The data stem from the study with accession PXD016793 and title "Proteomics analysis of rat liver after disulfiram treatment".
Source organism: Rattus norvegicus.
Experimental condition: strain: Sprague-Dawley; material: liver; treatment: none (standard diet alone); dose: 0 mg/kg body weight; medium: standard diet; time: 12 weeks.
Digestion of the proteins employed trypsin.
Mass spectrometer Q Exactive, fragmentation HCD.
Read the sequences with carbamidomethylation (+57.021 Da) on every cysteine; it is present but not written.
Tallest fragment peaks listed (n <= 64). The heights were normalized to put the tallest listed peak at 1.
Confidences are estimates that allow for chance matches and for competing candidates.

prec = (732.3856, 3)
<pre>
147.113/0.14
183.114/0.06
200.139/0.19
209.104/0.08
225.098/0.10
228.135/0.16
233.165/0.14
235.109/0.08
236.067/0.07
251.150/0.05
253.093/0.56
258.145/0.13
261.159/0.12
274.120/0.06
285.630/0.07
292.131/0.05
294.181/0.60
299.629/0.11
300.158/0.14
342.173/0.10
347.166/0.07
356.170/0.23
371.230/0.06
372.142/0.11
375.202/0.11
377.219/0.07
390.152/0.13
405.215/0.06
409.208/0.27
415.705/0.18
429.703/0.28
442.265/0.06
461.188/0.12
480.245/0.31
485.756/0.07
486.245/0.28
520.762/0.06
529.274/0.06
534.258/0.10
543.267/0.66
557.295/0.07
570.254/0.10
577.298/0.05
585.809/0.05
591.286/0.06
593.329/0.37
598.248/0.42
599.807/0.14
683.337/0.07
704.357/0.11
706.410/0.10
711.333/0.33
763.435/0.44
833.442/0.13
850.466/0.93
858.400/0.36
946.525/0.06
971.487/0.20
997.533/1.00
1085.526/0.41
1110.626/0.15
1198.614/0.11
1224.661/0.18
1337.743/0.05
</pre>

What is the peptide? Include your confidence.
DHHAHLFLNIFSGILADFK
Assignment confidence: 99%

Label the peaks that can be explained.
{"y(9)": 997.533, "y(8)": 850.466, "b(9)^2": 543.267, "y(2)": 294.181, "b(2)": 253.093, "y(7)": 763.435, "b(5)": 598.248, "b(9)": 1085.526, "y(5)": 593.329, "b(7)": 858.400, "b(6)": 711.333, "y(4)": 480.245, "b(7)^2": 429.703, "b(8)^2": 486.245, "y(3)": 409.208, "b(6)^2": 356.170, "b(8)": 971.487, "int LN-28": 200.139, "y(11)": 1224.661, "int LN": 228.135, "y(10)": 1110.626, "b(10)^2": 599.807, "int LAD": 300.158, "int LF-28": 233.165, "y(1)": 147.113, "y(8)-17": 833.442, "int SGI": 258.145, "b(3)": 390.152, "int LF": 261.159, "b(4)": 461.188, "b(5)^2": 299.629, "b(10)": 1198.614, "int FLN": 375.202, "b(3)-18": 372.142, "a(5)": 570.254, "a(2)": 225.098, "b(9)-18^2": 534.258, "y(6)": 706.410, "int HA": 209.104, "int FS": 235.109, "b(6)-18^2": 347.166, "a(6)": 683.337, "int IFSG": 405.215, "int SGIL": 371.230, "int FSG-18": 274.120, "int FSG": 292.131, "y(12)": 1337.743, "int HL": 251.150}

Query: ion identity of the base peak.
The identity of the m/z 997.533 peak is y(9): the last 9 residues (FSGILADFK), charge 1+.

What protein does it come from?
4-aminobutyrate aminotransferase, mitochondrial (Abat, P50554), residues 482 to 500.